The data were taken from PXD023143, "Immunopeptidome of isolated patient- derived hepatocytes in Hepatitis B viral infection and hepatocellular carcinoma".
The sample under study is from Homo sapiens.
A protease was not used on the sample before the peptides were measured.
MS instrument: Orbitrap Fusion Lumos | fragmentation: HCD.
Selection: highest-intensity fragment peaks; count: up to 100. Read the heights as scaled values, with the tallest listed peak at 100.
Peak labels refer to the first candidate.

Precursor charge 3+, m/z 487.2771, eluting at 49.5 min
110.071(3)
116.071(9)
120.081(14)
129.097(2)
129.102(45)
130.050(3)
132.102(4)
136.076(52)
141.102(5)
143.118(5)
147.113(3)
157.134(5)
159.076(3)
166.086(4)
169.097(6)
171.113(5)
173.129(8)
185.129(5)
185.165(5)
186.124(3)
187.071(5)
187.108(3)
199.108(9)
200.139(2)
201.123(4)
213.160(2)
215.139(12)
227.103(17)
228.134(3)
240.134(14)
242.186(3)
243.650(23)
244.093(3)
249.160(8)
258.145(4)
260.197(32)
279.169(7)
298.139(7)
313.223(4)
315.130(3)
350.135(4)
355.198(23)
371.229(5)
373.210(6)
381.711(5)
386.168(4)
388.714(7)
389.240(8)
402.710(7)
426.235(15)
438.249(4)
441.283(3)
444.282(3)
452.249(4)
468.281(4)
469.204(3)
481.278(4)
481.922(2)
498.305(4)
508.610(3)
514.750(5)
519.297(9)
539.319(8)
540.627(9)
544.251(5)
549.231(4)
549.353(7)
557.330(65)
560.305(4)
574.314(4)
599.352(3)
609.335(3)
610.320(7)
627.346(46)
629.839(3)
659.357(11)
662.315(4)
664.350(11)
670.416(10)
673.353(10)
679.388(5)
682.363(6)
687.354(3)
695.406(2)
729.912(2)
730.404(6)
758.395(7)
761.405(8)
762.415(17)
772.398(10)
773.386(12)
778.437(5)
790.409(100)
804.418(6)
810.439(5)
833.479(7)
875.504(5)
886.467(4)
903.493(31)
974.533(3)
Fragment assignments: 132.102 (y1), 260.197 (y2), 389.240 (y3), 243.650 (y4²⁺), 557.330 (y5), 279.169 (y5²⁺), 670.416 (y6), 833.479 (y7), 242.186 (b2), 313.223 (b3), 441.283 (b4), 498.305 (b5), 627.346 (b6), 790.409 (b7), 903.493 (b8), 452.249 (b8²⁺), 974.533 (b9), 371.229 (y3-H2O), 468.281 (y4-H2O), 539.319 (y5-H2O), 609.335 (b6-H2O), 610.320 (b6-NH3), 772.398 (b7-H2O), 773.386 (b7-NH3), 886.467 (b8-NH3), 599.352 (a6), 762.415 (a7), 875.504 (a8), 481.278 (parent-H2O³⁺), 141.102 (internal AP-CO), 157.134 (internal LA-CO), 159.076 (internal GE-CO), 169.097 (internal AP), 185.129 (internal LA), 187.071 (internal GE), 199.108 (internal PE-CO), 227.103 (internal PE), 240.134 (internal EK-H2O), 258.145 (internal EK), 298.139 (internal APE), 315.130 (internal QGE), 350.135 (internal GEY), 355.198 (internal PEK), 386.168 (internal AQGE), 426.235 (internal APEK), 136.076 (Imm-Y)
Top hit: KLAQGEYIAPEKI - near certain, 99%
Elemental formula: C67H110N16O20 | Calculated monoisotopic mass: 1458.8082 Da | Precursor mass error: +0.8 ppm | Bonds covered: 11 of 12 | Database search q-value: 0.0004 | Neutral mass: 1458.809 Da